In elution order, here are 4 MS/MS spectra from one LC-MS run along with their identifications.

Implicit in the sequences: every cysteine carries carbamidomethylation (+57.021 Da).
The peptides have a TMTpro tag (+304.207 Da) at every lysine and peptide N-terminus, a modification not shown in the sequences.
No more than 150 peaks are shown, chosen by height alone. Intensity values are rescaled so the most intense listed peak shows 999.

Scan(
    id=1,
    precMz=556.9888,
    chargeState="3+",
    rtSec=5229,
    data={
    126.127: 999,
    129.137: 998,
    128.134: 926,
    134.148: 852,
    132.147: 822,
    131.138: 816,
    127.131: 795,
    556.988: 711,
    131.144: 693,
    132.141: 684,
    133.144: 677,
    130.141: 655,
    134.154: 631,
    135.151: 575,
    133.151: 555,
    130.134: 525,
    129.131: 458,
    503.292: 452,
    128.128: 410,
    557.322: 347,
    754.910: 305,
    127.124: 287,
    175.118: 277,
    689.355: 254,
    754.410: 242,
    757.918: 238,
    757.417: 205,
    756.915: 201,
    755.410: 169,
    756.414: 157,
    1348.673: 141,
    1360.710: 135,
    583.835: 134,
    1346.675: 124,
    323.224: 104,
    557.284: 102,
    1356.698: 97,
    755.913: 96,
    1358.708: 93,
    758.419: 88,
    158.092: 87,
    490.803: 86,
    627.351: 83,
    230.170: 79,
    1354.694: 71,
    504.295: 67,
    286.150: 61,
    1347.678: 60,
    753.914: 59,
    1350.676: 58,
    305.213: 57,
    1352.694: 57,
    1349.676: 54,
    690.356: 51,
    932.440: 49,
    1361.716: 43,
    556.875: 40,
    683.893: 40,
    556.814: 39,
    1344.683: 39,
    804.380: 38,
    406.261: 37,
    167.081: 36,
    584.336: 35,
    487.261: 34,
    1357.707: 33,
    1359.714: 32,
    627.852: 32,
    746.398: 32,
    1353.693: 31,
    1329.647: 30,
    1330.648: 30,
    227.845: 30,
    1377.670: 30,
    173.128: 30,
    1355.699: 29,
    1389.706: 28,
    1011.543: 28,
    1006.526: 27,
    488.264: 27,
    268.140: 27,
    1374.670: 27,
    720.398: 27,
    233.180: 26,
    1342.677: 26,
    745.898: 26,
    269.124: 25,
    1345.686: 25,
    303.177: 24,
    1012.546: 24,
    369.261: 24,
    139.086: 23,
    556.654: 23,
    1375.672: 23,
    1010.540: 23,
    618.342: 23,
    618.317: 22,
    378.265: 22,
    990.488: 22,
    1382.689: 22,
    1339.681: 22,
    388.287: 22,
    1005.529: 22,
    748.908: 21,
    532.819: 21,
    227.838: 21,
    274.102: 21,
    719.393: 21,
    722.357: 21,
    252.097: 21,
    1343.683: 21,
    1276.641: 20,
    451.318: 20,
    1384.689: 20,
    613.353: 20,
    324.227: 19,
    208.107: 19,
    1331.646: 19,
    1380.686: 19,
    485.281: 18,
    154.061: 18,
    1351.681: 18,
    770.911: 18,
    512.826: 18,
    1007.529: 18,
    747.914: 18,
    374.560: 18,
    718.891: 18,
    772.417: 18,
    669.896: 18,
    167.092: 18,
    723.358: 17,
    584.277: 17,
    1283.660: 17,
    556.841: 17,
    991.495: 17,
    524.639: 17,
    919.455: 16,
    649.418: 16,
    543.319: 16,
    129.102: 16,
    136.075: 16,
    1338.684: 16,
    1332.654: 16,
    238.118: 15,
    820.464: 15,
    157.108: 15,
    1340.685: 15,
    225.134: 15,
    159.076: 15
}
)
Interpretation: KQDADSLQR (high)
Calculated mass: 1667.9452 Da
Error: -0.4 ppm
Bond coverage: 8 of 8
Source protein: Farnesyl pyrophosphate synthase (FDPS, P14324)
Residues: 142-150
Measured neutral mass: 1667.945 Da
Residues the ladder does not order: none
Interpreted peaks: 126.13 is reporter ion; 127.12 is reporter ion; 127.13 is reporter ion; 128.13 is reporter ion; 128.13 is reporter ion; 129.13 is reporter ion; 129.14 is reporter ion; 130.13 is reporter ion; 130.14 is reporter ion; 131.14 is reporter ion; 131.14 is reporter ion; 132.14 is reporter ion; 132.15 is reporter ion; 133.14 is reporter ion; 133.15 is reporter ion; 134.15 is reporter ion; 134.15 is reporter ion; 135.15 is reporter ion; 157.11 is y(1)-H2O; 158.09 is y(1)-NH3; 175.12 is y(1); 274.10 is internal-ADS; 286.15 is y(2)-NH3; 303.18 is y(2); 305.21 is intact tag; 369.26 is b(1)++; 485.28 is y(4)-H2O; 490.80 is b(3)++; 503.29 is y(4); 504.30 is y(4) 13C; 556.99 is precursor+++; 557.32 is precursor+++ 13C; 583.84 is b(5)++; 584.34 is b(5)++ 13C; 618.32 is y(5); 618.34 is b(6)-H2O++; 627.35 is b(6)++; 627.85 is b(6)++ 13C; 683.89 is b(7)++; 689.36 is y(6); 690.36 is y(6) 13C; 747.91 is b(8)++; 804.38 is y(7); 932.44 is y(8)

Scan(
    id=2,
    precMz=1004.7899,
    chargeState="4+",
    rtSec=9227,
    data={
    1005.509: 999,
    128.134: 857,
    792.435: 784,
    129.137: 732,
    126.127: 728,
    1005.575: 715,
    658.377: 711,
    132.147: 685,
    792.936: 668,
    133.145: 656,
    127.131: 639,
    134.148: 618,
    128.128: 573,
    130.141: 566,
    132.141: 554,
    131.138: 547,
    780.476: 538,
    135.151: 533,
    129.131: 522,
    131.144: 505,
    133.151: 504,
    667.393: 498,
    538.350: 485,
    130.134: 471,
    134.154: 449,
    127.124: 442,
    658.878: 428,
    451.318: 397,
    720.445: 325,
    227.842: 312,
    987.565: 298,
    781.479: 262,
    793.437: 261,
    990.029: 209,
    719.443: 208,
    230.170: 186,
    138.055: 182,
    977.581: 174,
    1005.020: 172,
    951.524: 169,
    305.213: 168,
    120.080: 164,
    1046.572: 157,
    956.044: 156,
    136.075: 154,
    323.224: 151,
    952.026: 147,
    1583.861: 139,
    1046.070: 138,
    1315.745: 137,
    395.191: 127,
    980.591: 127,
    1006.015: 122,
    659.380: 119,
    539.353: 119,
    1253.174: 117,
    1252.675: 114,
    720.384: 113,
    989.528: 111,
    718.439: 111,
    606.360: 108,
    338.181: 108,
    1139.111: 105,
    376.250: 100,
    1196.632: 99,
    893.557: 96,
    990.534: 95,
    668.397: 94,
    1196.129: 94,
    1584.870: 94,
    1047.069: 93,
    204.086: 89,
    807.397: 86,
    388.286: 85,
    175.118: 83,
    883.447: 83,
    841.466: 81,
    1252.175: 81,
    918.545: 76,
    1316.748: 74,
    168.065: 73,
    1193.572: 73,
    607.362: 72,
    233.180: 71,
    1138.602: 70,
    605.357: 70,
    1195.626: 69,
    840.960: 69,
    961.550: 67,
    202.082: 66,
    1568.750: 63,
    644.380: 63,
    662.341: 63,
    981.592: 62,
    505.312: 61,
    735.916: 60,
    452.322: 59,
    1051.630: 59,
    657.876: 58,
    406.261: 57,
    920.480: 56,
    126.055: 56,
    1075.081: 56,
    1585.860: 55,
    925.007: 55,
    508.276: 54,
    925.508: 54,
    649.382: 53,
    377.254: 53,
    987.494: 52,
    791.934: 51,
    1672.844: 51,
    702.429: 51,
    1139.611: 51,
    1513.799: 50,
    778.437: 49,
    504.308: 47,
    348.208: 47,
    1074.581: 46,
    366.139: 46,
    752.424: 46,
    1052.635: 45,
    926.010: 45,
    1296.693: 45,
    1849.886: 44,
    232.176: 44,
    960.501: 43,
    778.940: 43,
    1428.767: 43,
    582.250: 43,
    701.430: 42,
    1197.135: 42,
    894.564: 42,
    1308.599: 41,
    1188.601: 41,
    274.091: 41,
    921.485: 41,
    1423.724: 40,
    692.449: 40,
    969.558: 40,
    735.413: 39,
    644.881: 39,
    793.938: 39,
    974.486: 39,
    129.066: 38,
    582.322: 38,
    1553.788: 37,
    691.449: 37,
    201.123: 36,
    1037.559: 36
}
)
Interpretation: TGQEYKPGNPPAEIGQNISSNSSASILESK (high)
Calculated mass: 4015.1320 Da
Error: -0.4 ppm
Bond coverage: 21 of 29
Source protein: Bifunctional glutamate/proline--tRNA ligase (EPRS1, P07814)
Residues: 795-824
Measured neutral mass: 4015.130 Da
Residues the ladder does not order: G2-E4, P7-G8, P11-A12, S19-S23
Interpreted peaks: 126.13 is reporter ion; 127.12 is reporter ion; 127.13 is reporter ion; 128.13 is reporter ion; 128.13 is reporter ion; 129.13 is reporter ion; 129.14 is reporter ion; 130.13 is reporter ion; 130.14 is reporter ion; 131.14 is reporter ion; 131.14 is reporter ion; 132.14 is reporter ion; 132.15 is reporter ion; 133.15 is reporter ion; 133.15 is reporter ion; 134.15 is reporter ion; 134.15 is reporter ion; 135.15 is reporter ion; 136.08 is immonium Y; 201.12 is internal-IS; 202.08 is internal-SN; 305.21 is intact tag; 395.19 is internal-PPAE; 406.26 is b(1); 451.32 is y(1); 452.32 is y(1) 13C; 508.28 is internal-PPAEI; 538.35 is y(2); 539.35 is y(2) 13C; 649.38 is y(3)-H2O; 658.38 is b(6)++; 658.88 is b(6)++ 13C; 659.38 is b(6)++ 13C2; 667.39 is y(3); 668.40 is y(3) 13C; 701.43 is internal-KPGN; 720.38 is b(4); 735.41 is b(8)++; 735.92 is b(8)++ 13C; 780.48 is y(4); 781.48 is y(4) 13C; 792.44 is b(9)++; 792.94 is b(9)++ 13C; 793.44 is b(9)++ 13C2; 793.94 is b(9)++ 13C3; 840.96 is b(10)++; 841.47 is b(10)++ 13C; 883.45 is b(5); 893.56 is y(5); 894.56 is y(5) 13C; 925.01 is b(12)++; 925.51 is b(12)++ 13C; 926.01 is b(12)++ 13C2; 980.59 is y(6); 981.59 is y(6) 13C; 989.53 is b(13)++; 990.03 is b(13)++ 13C; 990.53 is b(13)++ 13C2; 1037.56 is b(14)-NH3++; 1046.07 is b(14)++; 1046.57 is b(14)++ 13C; 1047.07 is b(14)++ 13C2; 1051.63 is y(7); 1052.64 is y(7) 13C; 1074.58 is b(15)++; 1075.08 is b(15)++ 13C; 1138.60 is b(16)++; 1139.11 is b(16)++ 13C; 1139.61 is b(16)++ 13C2; 1195.63 is b(17)++; 1196.13 is b(17)++ 13C; 1196.63 is b(17)++ 13C2; 1197.14 is b(17)++ 13C3; 1252.18 is b(18)++; 1252.68 is b(18)++ 13C; 1253.17 is b(18)++ 13C2; 1315.75 is b(6); 1316.75 is b(6) 13C; 1513.80 is y(12); 1553.79 is b(25)-NH3++; 1583.86 is b(9); 1584.87 is b(9) 13C; 1585.86 is b(9) 13C2

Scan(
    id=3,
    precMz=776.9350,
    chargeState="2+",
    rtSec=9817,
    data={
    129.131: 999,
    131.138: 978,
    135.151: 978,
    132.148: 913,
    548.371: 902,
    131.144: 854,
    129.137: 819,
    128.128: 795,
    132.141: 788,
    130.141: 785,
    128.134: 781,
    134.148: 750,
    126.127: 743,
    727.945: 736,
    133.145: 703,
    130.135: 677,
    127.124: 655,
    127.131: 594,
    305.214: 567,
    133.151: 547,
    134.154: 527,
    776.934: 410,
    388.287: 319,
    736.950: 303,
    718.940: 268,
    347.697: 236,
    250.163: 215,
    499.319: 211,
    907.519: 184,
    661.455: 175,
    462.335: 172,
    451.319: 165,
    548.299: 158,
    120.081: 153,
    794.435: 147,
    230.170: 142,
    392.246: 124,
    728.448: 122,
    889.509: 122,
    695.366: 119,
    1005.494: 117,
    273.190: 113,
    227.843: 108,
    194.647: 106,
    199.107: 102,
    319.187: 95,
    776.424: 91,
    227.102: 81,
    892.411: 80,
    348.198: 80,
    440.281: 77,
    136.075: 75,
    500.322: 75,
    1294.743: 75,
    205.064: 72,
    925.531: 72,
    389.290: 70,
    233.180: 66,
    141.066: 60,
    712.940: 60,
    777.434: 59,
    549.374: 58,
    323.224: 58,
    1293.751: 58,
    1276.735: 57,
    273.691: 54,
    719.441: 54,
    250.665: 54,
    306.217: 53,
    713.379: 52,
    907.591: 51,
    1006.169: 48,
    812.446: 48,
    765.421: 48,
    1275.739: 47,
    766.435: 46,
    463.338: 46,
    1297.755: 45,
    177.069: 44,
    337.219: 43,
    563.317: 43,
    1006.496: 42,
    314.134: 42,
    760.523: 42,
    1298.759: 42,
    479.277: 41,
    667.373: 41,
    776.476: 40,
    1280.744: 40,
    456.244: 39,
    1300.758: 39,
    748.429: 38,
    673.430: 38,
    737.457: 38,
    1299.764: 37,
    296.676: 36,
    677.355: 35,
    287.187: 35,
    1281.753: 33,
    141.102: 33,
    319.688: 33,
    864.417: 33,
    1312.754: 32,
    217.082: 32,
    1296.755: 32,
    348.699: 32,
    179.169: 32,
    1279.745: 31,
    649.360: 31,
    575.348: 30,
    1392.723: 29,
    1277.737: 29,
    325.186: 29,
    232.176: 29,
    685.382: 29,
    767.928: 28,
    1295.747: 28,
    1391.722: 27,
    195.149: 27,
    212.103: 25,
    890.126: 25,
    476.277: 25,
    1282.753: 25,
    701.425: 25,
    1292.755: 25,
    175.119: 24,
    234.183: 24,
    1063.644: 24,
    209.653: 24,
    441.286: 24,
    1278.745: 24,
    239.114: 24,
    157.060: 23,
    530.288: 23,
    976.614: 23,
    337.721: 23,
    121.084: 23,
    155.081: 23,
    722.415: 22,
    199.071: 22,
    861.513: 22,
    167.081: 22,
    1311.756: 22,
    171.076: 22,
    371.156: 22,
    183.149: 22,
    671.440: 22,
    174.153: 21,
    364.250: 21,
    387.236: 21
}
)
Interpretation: SSS[Phospho]FVLPK (high)
Calculated mass: 1551.8559 Da
Error: -0.3 ppm
Bond coverage: 7 of 7
Source protein: Ras and Rab interactor 2 (RIN2, Q8WYP3)
Residues: 484-491
Measured neutral mass: 1551.855 Da
Residues the ladder does not order: none
Interpreted peaks: 120.08 is immonium F; 121.08 is immonium F 13C; 126.13 is reporter ion; 127.12 is reporter ion; 127.13 is reporter ion; 128.13 is reporter ion; 128.13 is reporter ion; 129.13 is reporter ion; 129.14 is reporter ion; 130.14 is reporter ion; 130.14 is reporter ion; 131.14 is reporter ion; 131.14 is reporter ion; 132.14 is reporter ion; 132.15 is reporter ion; 133.15 is reporter ion; 133.15 is reporter ion; 134.15 is reporter ion; 134.15 is reporter ion; 135.15 is reporter ion; 305.21 is intact tag; 306.22 is intact tag 13C; 364.25 is a(1); 392.25 is b(1); 451.32 is y(1); 479.28 is b(2); 548.30 is b(3)-H3PO4; 548.37 is y(2); 549.37 is y(2) 13C; 661.46 is y(3); 695.37 is b(4)-H3PO4; 727.95 is precursor-H3PO4++; 728.45 is precursor-H3PO4++ 13C; 760.52 is y(4); 767.93 is precursor-H2O++; 776.93 is precursor++; 777.43 is precursor++ 13C; 794.44 is b(5)-H3PO4; 864.42 is a(5); 892.41 is b(5); 907.52 is b(6)-H3PO4; 907.59 is y(5); 976.61 is y(6)-H3PO4; 1005.49 is b(6); 1006.50 is b(6) 13C; 1063.64 is y(7)-H3PO4

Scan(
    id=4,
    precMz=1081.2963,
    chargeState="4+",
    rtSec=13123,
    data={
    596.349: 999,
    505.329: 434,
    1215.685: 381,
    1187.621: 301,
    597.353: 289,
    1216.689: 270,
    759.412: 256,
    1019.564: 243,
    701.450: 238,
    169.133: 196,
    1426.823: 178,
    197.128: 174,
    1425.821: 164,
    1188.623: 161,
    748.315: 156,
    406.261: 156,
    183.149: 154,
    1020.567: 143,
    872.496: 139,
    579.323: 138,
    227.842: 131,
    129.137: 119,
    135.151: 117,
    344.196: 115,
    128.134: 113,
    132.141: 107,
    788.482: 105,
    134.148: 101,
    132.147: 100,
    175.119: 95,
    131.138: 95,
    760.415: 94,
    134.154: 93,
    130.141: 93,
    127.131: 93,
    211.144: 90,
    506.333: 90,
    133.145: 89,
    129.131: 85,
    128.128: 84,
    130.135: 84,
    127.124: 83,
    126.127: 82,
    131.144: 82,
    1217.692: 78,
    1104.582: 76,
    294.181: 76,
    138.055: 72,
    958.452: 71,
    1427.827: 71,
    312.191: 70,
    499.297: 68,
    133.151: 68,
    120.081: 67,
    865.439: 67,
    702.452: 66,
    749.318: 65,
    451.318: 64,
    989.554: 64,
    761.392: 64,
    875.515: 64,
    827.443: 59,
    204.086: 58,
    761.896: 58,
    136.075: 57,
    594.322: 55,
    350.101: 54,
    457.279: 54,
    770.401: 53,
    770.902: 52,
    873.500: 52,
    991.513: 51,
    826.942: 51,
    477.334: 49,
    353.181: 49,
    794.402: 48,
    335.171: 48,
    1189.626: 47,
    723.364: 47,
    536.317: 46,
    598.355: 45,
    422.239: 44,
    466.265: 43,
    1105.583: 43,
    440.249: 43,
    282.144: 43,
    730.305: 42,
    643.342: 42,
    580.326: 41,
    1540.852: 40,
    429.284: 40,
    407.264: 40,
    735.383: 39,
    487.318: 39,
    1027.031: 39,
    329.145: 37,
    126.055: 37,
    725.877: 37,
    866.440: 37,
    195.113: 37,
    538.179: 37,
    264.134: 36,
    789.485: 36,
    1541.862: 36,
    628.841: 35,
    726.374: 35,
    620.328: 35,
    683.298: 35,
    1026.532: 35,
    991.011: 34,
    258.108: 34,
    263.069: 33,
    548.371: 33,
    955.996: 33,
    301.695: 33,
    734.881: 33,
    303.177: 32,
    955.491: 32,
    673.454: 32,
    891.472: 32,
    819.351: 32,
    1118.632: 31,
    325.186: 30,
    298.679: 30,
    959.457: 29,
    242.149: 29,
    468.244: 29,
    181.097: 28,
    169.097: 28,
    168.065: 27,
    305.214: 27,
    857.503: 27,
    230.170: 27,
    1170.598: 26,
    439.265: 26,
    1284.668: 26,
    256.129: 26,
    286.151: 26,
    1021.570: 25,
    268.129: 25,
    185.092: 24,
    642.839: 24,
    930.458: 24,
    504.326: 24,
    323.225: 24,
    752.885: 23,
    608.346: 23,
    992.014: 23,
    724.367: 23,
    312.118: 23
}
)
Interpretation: TVPVSSNDT[Phospho]PPSALQEAAPLTSSM[Oxidation]DPLPVFLYPPVQR (high)
Calculated mass: 4321.1554 Da
Error: +0.2 ppm
Bond coverage: 18 of 36
Source protein: Pogo transposable element with ZNF domain (POGZ, Q7Z3K3)
Residues: 699-735
Measured neutral mass: 4321.156 Da
Residues the ladder does not order: P3-V4, T9-M24, P26-L27, P34-V35
Interpreted peaks: 120.08 is immonium F; 126.13 is reporter ion; 127.12 is reporter ion; 127.13 is reporter ion; 128.13 is reporter ion; 128.13 is reporter ion; 129.13 is reporter ion; 129.14 is reporter ion; 130.14 is reporter ion; 130.14 is reporter ion; 131.14 is reporter ion; 131.14 is reporter ion; 132.14 is reporter ion; 132.15 is reporter ion; 133.15 is reporter ion; 133.15 is reporter ion; 134.15 is reporter ion; 134.15 is reporter ion; 135.15 is reporter ion; 136.08 is immonium Y; 169.10 is internal-AP; 169.13 is internal-VP-CO; 175.12 is y(1); 183.15 is internal-PL-CO; 185.09 is internal-PS; 195.11 is internal-PP; 197.13 is internal-VP; 211.14 is internal-PL; 242.15 is internal-LQ; 256.13 is internal-PSA; 258.11 is internal-QE; 263.07 is internal-M[Oxidation]D; 264.13 is internal-PPS-H2O; 282.14 is internal-PPS; 286.15 is y(2)-NH3; 294.18 is internal-PPV; 298.68 is y(5)++; 303.18 is y(2); 305.21 is intact tag; 312.19 is internal-PLT; 325.19 is internal-PVQ; 329.15 is internal-QEA; 344.20 is internal-PVF; 350.10 is internal-SM[Oxidation]D; 353.18 is internal-PPSA; 406.26 is b(1); 407.26 is internal-PLPV; 422.24 is internal-PPVQ; 457.28 is internal-LPVF; 466.27 is internal-PPSAL; 477.33 is a(2); 487.32 is b(2)-H2O; 499.30 is y(4); 505.33 is b(2); 506.33 is b(2) 13C; 579.32 is y(5)-NH3; 580.33 is y(5)-NH3 13C; 594.32 is internal-PPSALQ; 596.35 is y(5); 597.35 is y(5) 13C; 598.36 is y(5) 13C2; 608.35 is y(10)++; 673.45 is a(4); 701.45 is b(4); 702.45 is b(4) 13C; 759.41 is y(6); 760.42 is y(6) 13C; 788.48 is b(5); 789.49 is b(5) 13C; 857.50 is b(6)-H2O; 872.50 is y(7); 873.50 is y(7) 13C; 875.52 is b(6); 989.55 is b(7); 1019.56 is y(8); 1020.57 is y(8) 13C; 1021.57 is y(8) 13C2; 1104.58 is b(8); 1105.58 is b(8) 13C; 1118.63 is y(9); 1187.62 is b(9)-H3PO4; 1188.62 is b(9)-H3PO4 13C; 1189.63 is b(9)-H3PO4 13C2; 1215.69 is y(10); 1216.69 is y(10) 13C; 1217.69 is y(10) 13C2; 1284.67 is b(10)-H3PO4; 1425.82 is y(12); 1426.82 is y(12) 13C; 1427.83 is y(12) 13C2; 1540.85 is y(13); 1541.86 is y(13) 13C

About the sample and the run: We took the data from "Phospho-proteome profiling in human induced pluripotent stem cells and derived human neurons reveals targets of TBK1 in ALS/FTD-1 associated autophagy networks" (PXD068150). The sample material stems from Homo sapiens. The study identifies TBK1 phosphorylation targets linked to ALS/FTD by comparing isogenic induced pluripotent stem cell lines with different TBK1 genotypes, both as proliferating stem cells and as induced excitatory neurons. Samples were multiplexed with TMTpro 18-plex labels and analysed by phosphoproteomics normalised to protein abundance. The sample: method: TMTpro 18-plex, Orbitrap HCD MS2. Digestion protease: trypsin. Ions fragmented via HCD.